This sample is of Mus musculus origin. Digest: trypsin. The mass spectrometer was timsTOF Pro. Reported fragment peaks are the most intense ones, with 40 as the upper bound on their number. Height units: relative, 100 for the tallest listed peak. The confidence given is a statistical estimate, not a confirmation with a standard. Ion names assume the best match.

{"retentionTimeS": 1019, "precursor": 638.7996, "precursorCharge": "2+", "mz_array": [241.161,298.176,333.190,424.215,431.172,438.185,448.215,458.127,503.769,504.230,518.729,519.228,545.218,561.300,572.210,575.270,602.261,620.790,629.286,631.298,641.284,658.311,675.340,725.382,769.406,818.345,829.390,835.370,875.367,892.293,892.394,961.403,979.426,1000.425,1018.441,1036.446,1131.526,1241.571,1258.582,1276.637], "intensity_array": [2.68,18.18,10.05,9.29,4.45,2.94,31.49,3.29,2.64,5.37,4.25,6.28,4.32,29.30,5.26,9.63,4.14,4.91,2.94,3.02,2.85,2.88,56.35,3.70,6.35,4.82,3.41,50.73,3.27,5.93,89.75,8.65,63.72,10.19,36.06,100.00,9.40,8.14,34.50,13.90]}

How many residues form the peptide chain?
12 residues.

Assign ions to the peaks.
y3 333.190
y4 448.215
y5 561.300
y6 675.340
y7 835.370
y8 892.394
y9 979.426
y10 1036.446
y10++ 518.729
y11++ 575.270
b3 298.176
b6 602.261
b8 829.390
y6-NH3 658.311
y7-NH3 818.345
y8-NH3 875.367
y8-NH3++ 438.185
y10-H2O 1018.441
y11-H2O 1131.526
b5-H2O 424.215

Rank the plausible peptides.
[Formyl]-VIGSGC[Carbamidomethyl]NLDSAR 0.90

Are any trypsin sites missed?
No missed cleavages.

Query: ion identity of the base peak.
The m/z 1036.446 peak is y10, meaning the last 10 residues (GSGCNLDSAR), charge 1+.

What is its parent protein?
L-lactate dehydrogenase C chain (Ldhc, P00342), residues 158 to 169 (shared; other genes: 2).

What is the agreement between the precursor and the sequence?
With a calculated m/z of 638.8012, the error comes to -2.4 ppm.